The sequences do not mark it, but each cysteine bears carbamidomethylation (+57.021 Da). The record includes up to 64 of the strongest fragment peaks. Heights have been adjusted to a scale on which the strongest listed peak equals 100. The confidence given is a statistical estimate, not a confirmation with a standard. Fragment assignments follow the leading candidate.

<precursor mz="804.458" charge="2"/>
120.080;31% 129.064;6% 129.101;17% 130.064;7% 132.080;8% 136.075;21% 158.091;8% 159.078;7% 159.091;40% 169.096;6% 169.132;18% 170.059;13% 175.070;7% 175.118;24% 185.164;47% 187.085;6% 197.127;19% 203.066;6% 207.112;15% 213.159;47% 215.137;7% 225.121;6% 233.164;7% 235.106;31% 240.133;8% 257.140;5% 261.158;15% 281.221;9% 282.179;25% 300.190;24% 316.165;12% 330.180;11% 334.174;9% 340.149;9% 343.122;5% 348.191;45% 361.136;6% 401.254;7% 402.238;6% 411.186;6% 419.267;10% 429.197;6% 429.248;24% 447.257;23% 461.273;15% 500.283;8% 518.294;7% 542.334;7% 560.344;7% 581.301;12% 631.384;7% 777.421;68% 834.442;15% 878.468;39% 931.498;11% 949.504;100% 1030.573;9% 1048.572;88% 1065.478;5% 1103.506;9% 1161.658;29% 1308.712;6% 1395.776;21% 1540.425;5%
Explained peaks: y1 +R = 175.118 | y5 = 581.301 | y7 +PV = 777.421 | y8 +T = 878.468 | y9 +A = 949.504 | y10 +V = 1048.572 | y11 +L = 1161.658 | y12 +F = 1308.712 | b2 +LV = 213.159 | b3 +S = 300.190 | b4 +F = 447.257 | b5 +L = 560.344 | y1-NH3 = 158.091 | y9-H2O = 931.498 | b3-H2O = 282.179 | b4-H2O = 429.248 | b5-H2O = 542.334 | a2 = 185.164 | internal PV-CO = 169.132 | internal PV = 197.127 | internal SF-CO = 207.112 | internal FL-CO = 233.164 | internal SF = 235.106 | internal FL = 261.158 | internal VSF-H2O = 316.165 | internal SFL-H2O = 330.180 | internal VSF = 334.174 | internal SFL = 348.191 | immonium F = 120.080
Hits: {"LVSFLVATPVGTFTR": "99%"}
Calculated mass: 1606.9083 Da
Explained intensity: 70%
Source protein: Putative Fumarylacetoacetase (NITMOv2_0062, A0A0K2G6M8)
Protein's organism: Nitrospira moscoviensis
Neutral mass: 1606.901 Da

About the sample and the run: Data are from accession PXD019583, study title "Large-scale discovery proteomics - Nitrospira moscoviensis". Sample: Nitrospira moscoviensis. Sample details: run type: fraction series; strain: M-1; genome: NZ_CP011801.1; material: cells; medium: NOB mineral salts medium with nitrite; setting: membrane bioreactor, steady state; extract: soluble protein fraction, high pH reversed-phase fractionated; fraction: high pH fraction 8. Proteolysis was carried out with trypsin. Data acquired on Q Exactive.